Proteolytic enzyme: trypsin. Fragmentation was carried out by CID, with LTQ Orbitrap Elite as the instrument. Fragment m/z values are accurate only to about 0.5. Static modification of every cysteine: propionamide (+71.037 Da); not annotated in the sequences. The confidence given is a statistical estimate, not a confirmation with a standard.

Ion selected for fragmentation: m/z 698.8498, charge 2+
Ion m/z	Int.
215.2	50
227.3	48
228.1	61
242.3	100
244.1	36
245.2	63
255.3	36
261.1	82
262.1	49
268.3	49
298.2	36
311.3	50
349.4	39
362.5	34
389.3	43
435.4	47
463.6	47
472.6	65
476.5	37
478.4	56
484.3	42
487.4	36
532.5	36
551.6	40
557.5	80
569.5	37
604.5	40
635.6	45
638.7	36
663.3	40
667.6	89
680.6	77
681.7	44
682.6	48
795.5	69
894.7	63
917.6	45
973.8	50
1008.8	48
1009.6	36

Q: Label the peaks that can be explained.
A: 261.1: y2 +NK | 667.6: y6 | 795.5: y7 +Q | 894.7: y8 +V | 1008.8: y9 +N | 242.3: b3 +IGA | 389.3: b4 +F

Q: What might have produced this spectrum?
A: IGAFNVQSFGDNK
How sure: high

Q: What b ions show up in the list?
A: b3 and b4.

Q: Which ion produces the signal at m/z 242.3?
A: The peak at m/z 242.3 is b3: the first 3 residues (IGA), charge 1+.

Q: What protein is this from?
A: Deoxyribonuclease-1-like 2 (Dnase1l2, Q9D1G0), residues 24 to 36.